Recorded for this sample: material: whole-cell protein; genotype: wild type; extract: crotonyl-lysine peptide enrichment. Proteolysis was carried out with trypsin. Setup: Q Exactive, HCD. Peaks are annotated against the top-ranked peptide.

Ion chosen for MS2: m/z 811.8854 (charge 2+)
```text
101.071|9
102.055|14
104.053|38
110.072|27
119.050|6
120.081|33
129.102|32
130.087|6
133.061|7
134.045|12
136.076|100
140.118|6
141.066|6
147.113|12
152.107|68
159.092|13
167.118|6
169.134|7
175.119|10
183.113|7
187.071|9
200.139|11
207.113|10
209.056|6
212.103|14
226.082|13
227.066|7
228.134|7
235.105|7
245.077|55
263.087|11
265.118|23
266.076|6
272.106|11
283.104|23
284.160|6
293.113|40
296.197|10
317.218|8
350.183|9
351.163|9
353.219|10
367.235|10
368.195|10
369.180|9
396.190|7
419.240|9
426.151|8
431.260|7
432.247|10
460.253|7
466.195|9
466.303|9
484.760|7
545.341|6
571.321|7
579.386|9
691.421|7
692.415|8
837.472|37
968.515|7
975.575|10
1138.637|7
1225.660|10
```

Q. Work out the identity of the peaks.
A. 134.045: y1 +D; 263.087: y2 +E; 426.151: y3 +Y; 296.197: b2 +VK[Crotonyl]; 353.219: b3 +G; 466.303: b4 +L; 579.386: b5 +I; 837.472: b7 +EE; 419.240: b7 2+; 968.515: b8 +M; 484.760: b8 2+; 245.077: y2-H2O; 367.235: int(K[Crotonyl]GL); 102.055: imm. E; 104.053: imm. M; 136.076: imm. Y

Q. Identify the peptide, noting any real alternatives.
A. VK[Crotonyl]GLIEEMASAYED (confidence 90%)